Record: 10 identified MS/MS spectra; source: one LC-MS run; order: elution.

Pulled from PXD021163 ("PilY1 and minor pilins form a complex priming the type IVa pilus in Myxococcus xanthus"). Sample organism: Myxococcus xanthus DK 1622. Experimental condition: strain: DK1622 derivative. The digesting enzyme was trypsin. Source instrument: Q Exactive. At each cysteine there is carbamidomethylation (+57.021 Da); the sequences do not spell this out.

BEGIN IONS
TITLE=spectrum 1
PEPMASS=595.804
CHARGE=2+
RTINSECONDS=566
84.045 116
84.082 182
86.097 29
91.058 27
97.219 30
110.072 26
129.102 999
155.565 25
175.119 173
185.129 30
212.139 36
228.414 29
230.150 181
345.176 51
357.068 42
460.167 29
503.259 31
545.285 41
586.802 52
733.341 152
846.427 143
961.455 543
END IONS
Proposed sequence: TKDLTEEQAR
Est. probability: 99%
Not ruled out: none found
Chemical formula: C48H83N15O20
Source protein: Small ribosomal subunit protein uS13 (rpsM, Q1D751)
Neutral mass: 1189.593 Da
Matched peaks: 84.045 -> Imm-E-H2O, 84.082 -> Imm-K-NH3, 86.097 -> Imm-L/I, 175.119 -> y1, 212.139 -> b2-H2O, 230.150 -> b2, 345.176 -> b3, 503.259 -> y4, 545.285 -> y9++, 586.802 -> prec-H2O++, 733.341 -> y6, 846.427 -> y7, 961.455 -> y8

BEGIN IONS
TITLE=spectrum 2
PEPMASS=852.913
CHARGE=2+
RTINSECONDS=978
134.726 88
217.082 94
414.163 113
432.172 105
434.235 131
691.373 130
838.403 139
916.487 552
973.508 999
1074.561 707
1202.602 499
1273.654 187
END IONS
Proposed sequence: SSEGAAQTGPQGTVSRTA
Est. probability: 90%
Not ruled out: none found
Chemical formula: C67H113N23O29
Source protein: YtxH domain-containing protein (MXAN_2720, Q1D8T6)
Neutral mass: 1703.811 Da
Matched peaks: 217.082 -> int(SE), 414.163 -> b5-H2O, 432.172 -> b5, 434.235 -> y4, 691.373 -> y7, 916.487 -> y9, 973.508 -> y10, 1074.561 -> y11, 1202.602 -> y12, 1273.654 -> y13

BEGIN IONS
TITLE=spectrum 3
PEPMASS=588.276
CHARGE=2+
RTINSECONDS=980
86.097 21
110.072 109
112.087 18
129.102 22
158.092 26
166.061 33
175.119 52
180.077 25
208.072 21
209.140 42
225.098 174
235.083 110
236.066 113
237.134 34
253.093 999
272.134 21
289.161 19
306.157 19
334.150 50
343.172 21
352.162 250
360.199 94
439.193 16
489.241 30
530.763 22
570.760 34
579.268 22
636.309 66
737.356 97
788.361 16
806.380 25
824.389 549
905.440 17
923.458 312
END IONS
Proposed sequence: DHVSTFEAGGR
Est. probability: 99%
Not ruled out: none found
Chemical formula: C49H74N16O18
Source protein: Fumarate hydratase class I (fumB, Q1D7K8)
Neutral mass: 1174.537 Da
Matched peaks: 110.072 -> Imm-H, 112.087 -> Imm-R-NH3, 158.092 -> y1-NH3, 175.119 -> y1, 209.140 -> int(HV-CO), 225.098 -> a2, 235.083 -> b2-H2O, 237.134 -> int(HV), 253.093 -> b2, 272.134 -> y3-NH3, 289.161 -> y3, 334.150 -> b3-H2O, 343.172 -> y4-NH3, 352.162 -> b3, 360.199 -> y4, 439.193 -> b4, 489.241 -> y5, 530.763 -> y10++, 579.268 -> prec-H2O++, 636.309 -> y6, 737.356 -> y7, 806.380 -> y8-H2O, 824.389 -> y8, 905.440 -> y9-H2O, 923.458 -> y9

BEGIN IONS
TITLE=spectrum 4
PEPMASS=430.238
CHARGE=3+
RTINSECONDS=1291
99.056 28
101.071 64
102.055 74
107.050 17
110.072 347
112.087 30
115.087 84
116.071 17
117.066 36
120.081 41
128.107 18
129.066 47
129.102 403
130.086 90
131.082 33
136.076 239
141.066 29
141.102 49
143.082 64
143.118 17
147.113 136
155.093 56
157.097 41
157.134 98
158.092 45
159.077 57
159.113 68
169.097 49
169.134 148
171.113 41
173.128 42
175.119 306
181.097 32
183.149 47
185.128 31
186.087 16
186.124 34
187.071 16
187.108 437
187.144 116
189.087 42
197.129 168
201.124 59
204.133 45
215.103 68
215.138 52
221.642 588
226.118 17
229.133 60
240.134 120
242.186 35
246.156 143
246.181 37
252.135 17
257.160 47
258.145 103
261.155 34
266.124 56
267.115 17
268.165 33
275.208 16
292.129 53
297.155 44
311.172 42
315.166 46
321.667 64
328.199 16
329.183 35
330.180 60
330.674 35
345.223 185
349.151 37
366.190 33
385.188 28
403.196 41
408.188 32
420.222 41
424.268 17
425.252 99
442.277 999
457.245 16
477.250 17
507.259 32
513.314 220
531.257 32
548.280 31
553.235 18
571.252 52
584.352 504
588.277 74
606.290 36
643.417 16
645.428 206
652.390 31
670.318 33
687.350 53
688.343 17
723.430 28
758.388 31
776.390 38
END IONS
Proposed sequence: EKYQGVAAPVAR
Est. probability: 99%
Not ruled out: none found
Chemical formula: C57H93N17O17
Source protein: Peptidyl-dipeptidase A (MXAN_3581, Q1D6F2)
Neutral mass: 1287.692 Da
Matched peaks: 101.071 -> Imm-Q, 102.055 -> a1, 112.087 -> Imm-R-NH3, 115.087 -> int(AA-CO), 129.102 -> int(GV-CO), 136.076 -> Imm-Y, 141.102 -> int(AP-CO), 143.082 -> int(AA), 143.118 -> int(VA-CO), 157.097 -> int(GV), 158.092 -> y1-NH3, 169.097 -> int(AP), 169.134 -> int(PV-CO), 171.113 -> int(VA), 175.119 -> y1, 186.087 -> int(QG), 197.129 -> int(PV), 221.642 -> y4++, 229.133 -> y2-NH3, 240.134 -> b2-H2O, 246.156 -> y2, 257.160 -> y5++, 258.145 -> b2, 268.165 -> int(APV), 292.129 -> int(YQ), 328.199 -> y3-NH3, 345.223 -> y3, 349.151 -> int(YQG), 403.196 -> b3-H2O, 420.222 -> int(KYQ), 424.268 -> y4-H2O, 425.252 -> y4-NH3, 442.277 -> y4, 513.314 -> y5, 531.257 -> b4-H2O, 584.352 -> y6, 588.277 -> b5-H2O, 606.290 -> b5, 687.350 -> b6-H2O, 758.388 -> b7-H2O, 776.390 -> b7

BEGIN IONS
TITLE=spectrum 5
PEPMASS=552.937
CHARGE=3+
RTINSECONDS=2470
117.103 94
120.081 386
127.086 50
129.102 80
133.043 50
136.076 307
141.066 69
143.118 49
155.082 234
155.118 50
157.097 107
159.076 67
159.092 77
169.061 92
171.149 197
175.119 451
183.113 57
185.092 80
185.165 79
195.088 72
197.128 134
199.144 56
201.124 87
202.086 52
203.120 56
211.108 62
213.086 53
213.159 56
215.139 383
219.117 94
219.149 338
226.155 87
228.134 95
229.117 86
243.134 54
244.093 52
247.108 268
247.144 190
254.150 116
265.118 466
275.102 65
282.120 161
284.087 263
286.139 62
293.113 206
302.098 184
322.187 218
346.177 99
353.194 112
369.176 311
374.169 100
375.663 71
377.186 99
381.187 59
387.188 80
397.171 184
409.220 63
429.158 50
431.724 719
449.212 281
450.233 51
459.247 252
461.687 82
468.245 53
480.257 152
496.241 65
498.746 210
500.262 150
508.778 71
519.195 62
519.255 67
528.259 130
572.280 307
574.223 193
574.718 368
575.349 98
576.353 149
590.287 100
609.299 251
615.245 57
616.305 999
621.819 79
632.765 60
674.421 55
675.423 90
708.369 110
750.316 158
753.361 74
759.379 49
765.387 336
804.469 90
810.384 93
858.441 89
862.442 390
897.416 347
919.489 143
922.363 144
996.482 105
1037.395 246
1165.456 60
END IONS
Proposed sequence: EGDLVFVSGHPGGTER
Est. probability: 99%
Not ruled out: none found
Chemical formula: C71H109N21O25
Source protein: Dipeptidyl-peptidase (MXAN_0870, Q1DDZ2)
Neutral mass: 1655.789 Da
Matched peaks: 120.081 -> Imm-F, 159.076 -> a2, 169.061 -> b2-H2O, 175.119 -> y1, 282.120 -> int(SGH), 284.087 -> b3-H2O, 286.139 -> int(GDL), 302.098 -> b3, 377.186 -> y7++, 381.187 -> int(VSGH), 397.171 -> b4-H2O, 449.212 -> y9++, 496.241 -> b5-H2O, 498.746 -> y10++, 519.255 -> y5, 572.280 -> y11++, 616.305 -> y6, 621.819 -> y12++, 753.361 -> y7, 810.384 -> y8, 897.416 -> y9, 996.482 -> y10

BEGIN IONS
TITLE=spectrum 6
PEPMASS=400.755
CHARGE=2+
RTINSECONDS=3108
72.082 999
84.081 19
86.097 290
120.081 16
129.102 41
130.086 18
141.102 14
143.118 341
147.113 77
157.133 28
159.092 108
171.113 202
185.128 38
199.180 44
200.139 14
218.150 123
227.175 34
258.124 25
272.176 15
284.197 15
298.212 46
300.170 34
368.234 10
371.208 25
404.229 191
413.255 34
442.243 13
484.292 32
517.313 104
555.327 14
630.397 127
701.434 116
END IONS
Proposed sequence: VAIIWAK
Est. probability: 99%
Not ruled out: none found
Chemical formula: C40H65N9O8
Source protein: Acetyl-coenzyme A synthetase (acsA, Q1D030)
Neutral mass: 799.495 Da
Matched peaks: 72.082 -> Imm-V, 84.081 -> Imm-K-NH3, 86.097 -> Imm-L/I, 129.102 -> y1-H2O, 130.086 -> y1-NH3, 143.118 -> a2, 147.113 -> y1, 157.133 -> int(AI-CO), 159.092 -> Imm-W, 171.113 -> b2, 185.128 -> int(AI), 199.180 -> int(II-CO), 200.139 -> y2-H2O, 218.150 -> y2, 227.175 -> int(II), 258.124 -> int(WA), 272.176 -> int(IW-CO), 284.197 -> b3, 298.212 -> int(AII), 300.170 -> int(IW), 371.208 -> int(IWA), 404.229 -> y3, 413.255 -> int(IIW), 484.292 -> int(AIIW), 517.313 -> y4, 630.397 -> y5, 701.434 -> y6

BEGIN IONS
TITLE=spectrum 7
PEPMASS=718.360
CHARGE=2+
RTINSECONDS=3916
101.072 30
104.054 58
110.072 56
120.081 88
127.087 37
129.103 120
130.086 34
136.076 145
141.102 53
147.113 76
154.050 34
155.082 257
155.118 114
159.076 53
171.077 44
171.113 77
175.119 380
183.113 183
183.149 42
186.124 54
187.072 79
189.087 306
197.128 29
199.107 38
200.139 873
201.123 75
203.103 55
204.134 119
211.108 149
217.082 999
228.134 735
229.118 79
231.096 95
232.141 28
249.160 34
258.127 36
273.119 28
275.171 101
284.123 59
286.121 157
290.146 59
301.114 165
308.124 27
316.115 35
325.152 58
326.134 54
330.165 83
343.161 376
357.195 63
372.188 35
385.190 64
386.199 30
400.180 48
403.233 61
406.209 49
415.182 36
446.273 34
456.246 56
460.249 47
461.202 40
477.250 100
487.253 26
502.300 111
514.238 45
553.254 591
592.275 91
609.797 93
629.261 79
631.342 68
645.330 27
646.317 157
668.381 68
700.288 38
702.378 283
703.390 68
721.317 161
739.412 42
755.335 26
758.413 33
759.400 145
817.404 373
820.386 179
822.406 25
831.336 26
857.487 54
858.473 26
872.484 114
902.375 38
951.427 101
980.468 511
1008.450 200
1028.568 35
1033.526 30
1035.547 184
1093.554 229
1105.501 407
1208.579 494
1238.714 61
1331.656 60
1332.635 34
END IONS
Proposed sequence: NLDLYDAEVIDR
Est. probability: 99%
Not ruled out: none found
Chemical formula: C62H98N16O23
Source protein: Immunity MXAN-0049 protein domain-containing protein (MXAN_2099, Q1DAJ6)
Neutral mass: 1434.705 Da
Matched peaks: 136.076 -> Imm-Y, 175.119 -> y1, 200.139 -> a2, 211.108 -> b2-NH3, 228.134 -> b2, 273.119 -> y2-NH3, 290.146 -> y2, 316.115 -> int(DAE), 325.152 -> b3-H2O, 326.134 -> b3-NH3, 343.161 -> b3, 403.233 -> y3, 415.182 -> int(DAEV), 456.246 -> b4, 502.300 -> y4, 631.342 -> y5, 702.378 -> y6, 817.404 -> y7, 980.468 -> y8, 1093.554 -> y9, 1208.579 -> y10
Looks chimeric with: SELPGMVEDAMAGK, charge 2, m/z 717.83; its peaks: 147.113 -> y1, 204.134 -> y2, 217.082 -> b2, 275.171 -> y3, 330.165 -> b3, 406.209 -> y4, 477.250 -> y5, 592.275 -> y6, 721.317 -> y7, 820.386 -> y8, 951.427 -> y9, 1008.450 -> y10, 1105.501 -> y11

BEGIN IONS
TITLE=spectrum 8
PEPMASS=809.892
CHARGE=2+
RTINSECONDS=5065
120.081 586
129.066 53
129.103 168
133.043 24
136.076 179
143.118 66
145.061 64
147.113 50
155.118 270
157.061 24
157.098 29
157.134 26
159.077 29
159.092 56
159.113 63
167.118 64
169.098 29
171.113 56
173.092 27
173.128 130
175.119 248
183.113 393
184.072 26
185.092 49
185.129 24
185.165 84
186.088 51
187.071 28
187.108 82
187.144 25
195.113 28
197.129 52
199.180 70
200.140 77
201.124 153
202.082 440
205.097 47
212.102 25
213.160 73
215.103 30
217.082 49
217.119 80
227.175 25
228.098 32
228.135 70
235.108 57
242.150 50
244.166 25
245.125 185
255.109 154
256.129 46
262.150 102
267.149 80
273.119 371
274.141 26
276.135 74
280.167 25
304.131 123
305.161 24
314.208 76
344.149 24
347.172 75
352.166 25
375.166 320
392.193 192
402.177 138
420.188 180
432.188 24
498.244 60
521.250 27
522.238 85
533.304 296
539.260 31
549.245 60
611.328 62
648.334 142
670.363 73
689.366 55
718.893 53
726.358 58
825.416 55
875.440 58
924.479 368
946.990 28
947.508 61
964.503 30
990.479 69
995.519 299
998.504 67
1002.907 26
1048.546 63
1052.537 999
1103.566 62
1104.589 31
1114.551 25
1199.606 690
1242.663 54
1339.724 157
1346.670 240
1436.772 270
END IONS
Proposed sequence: SGGAFFGALYDSTGLR
Est. probability: 90%
Not ruled out: none found
Chemical formula: C73H107N19O23
Source protein: Lipoprotein (MXAN_1302, Q1DCR4)
Neutral mass: 1617.769 Da
Matched peaks: 120.081 -> Imm-F, 129.066 -> int(GA), 136.076 -> Imm-Y, 143.118 -> int(GL-CO), 145.061 -> b2, 157.134 -> int(AL-CO), 159.077 -> int(TG), 171.113 -> int(GL), 175.119 -> y1, 184.072 -> b3-H2O, 185.129 -> int(AL), 186.088 -> int(GGA), 202.082 -> b3, 205.097 -> int(FG), 242.150 -> int(GAL), 245.125 -> a4, 255.109 -> b4-H2O, 273.119 -> b4, 276.135 -> int(GAF), 352.166 -> int(FFG), 392.193 -> a5, 402.177 -> b5-H2O, 420.188 -> b5, 533.304 -> y5, 549.245 -> b6-H2O, 648.334 -> y6, 924.479 -> y8, 995.519 -> y9, 1052.537 -> y10, 1199.606 -> y11, 1346.670 -> y12

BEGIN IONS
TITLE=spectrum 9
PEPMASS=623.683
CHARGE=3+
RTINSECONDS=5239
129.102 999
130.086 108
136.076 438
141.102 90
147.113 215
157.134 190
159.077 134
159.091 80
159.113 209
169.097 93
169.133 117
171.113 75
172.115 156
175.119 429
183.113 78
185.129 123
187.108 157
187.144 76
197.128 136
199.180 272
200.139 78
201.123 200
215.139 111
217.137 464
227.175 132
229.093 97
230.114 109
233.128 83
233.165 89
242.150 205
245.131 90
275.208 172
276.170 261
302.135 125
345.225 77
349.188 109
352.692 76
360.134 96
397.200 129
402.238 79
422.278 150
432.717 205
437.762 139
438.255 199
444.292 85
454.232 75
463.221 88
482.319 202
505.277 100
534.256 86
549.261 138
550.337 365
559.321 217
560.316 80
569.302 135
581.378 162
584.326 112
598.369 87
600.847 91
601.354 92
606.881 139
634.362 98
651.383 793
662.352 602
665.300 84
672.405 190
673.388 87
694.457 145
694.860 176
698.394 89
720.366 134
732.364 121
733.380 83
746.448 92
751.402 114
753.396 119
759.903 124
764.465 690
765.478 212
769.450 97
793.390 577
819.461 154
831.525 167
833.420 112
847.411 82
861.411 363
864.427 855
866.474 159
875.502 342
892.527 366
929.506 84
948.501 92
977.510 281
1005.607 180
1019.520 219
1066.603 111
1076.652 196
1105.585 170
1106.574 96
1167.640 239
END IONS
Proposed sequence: KASDFLMALQLTGAFKK
Est. probability: 99%
Not ruled out: none found
Chemical formula: C86H141N21O23S
Source protein: FAD-binding FR-type domain-containing protein (MXAN_5336, Q1D1I7)
Neutral mass: 1868.027 Da
Matched peaks: 129.102 -> y1-H2O, 130.086 -> y1-NH3, 147.113 -> y1, 183.113 -> b2-NH3, 200.139 -> b2, 230.114 -> int(TGA), 275.208 -> y2, 397.200 -> b7++, 422.278 -> y3, 432.717 -> b8++, 437.762 -> y8-H2O++, 438.255 -> y8-NH3++, 463.221 -> int(SDFL), 549.261 -> b5, 550.337 -> y5, 634.362 -> y6-NH3, 651.383 -> y6, 662.352 -> b6, 746.448 -> y7-H2O, 764.465 -> y7, 793.390 -> b7, 847.411 -> b8-NH3, 864.427 -> b8, 875.502 -> y8-NH3, 892.527 -> y8, 977.510 -> b9, 1005.607 -> y9, 1076.652 -> y10

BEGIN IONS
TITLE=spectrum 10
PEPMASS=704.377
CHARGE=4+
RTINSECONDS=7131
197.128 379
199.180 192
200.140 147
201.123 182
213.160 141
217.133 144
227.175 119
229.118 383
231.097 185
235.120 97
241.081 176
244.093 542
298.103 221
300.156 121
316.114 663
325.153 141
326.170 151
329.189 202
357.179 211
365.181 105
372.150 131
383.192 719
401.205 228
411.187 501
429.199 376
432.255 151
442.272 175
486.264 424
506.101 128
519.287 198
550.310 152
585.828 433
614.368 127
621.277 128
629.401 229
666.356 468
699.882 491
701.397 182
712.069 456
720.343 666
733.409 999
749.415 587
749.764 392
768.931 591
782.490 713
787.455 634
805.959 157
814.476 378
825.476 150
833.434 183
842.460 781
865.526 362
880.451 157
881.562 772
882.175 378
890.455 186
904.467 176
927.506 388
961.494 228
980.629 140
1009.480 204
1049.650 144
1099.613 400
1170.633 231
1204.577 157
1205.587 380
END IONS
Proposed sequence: HPEAWVLGADQLVEVAGEVLSKPVDR
Est. probability: 99%
Not ruled out: none found
Chemical formula: C126H200N34O39
Source protein: Nucleoside triphosphate pyrophosphatase (MXAN_1986, Q1DAV2)
Neutral mass: 2813.479 Da
Matched peaks: 235.120 -> b2, 244.093 -> int(GAD), 300.156 -> int(EVA), 357.179 -> int(DQL), 372.150 -> int(GADQ), 486.264 -> y4, 550.310 -> y10++, 585.828 -> y11++, 614.368 -> y5, 621.277 -> b5, 699.882 -> y13++, 701.397 -> y6, 720.343 -> b6, 749.415 -> y14++, 805.959 -> y15++, 814.476 -> y7, 833.434 -> b7, 842.460 -> b24+++, 890.455 -> b8, 927.506 -> y17++, 961.494 -> b9, 1099.613 -> y10, 1170.633 -> y11, 1204.577 -> b11
Looks chimeric with: EEGIFAGGSSGAAIHVAVQLAK, charge 3, m/z 704.71; its peaks: 316.114 -> b3, 429.199 -> b4, 629.401 -> y6, 865.526 -> y8, 1049.650 -> y10